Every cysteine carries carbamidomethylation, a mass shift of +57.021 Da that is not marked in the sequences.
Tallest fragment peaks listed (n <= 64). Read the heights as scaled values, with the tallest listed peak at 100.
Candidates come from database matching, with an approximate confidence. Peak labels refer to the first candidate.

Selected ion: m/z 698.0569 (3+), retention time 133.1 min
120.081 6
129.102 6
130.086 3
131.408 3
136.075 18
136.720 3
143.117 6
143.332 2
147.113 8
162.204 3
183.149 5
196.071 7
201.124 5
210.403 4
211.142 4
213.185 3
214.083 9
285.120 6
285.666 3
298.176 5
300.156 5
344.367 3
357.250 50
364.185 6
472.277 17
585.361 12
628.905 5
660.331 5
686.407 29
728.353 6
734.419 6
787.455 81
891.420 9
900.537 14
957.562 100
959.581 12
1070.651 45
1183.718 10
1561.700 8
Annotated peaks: y1 147.11, y3 357.25, y4 472.28, y5 585.36, y6 686.41, y7 787.46, y8 900.54, y9 957.56, y10 1070.65, y11 1183.72, y1-H2O 129.10, y1-NH3 130.09, b3-H2O 214.08, b4-H2O 285.12, b9-H2O 728.35, b10-H2O 891.42, internal SL 201.12, internal SYL 364.19, imm. Y 136.08
Rank 1: GSSAGSLVSYLLGITTIDPIK - very strong
Elemental formula: C94H158N22O31
Intensity explained: 81%
Backbone bonds with an ion: 10 of 20
Protein match: DNA polymerase III subunit alpha (dnaE, P63979)
Protein positions: 309-329
Organism: Staphylococcus aureus
Measured neutral mass: 2091.149 Da

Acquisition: The analysed material came from Staphylococcus aureus. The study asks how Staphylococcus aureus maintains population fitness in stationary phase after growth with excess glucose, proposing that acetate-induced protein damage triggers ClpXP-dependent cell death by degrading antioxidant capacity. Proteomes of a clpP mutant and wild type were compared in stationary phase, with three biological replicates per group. The digestion used trypsin. Mass spectrometer used: Orbitrap Fusion Lumos.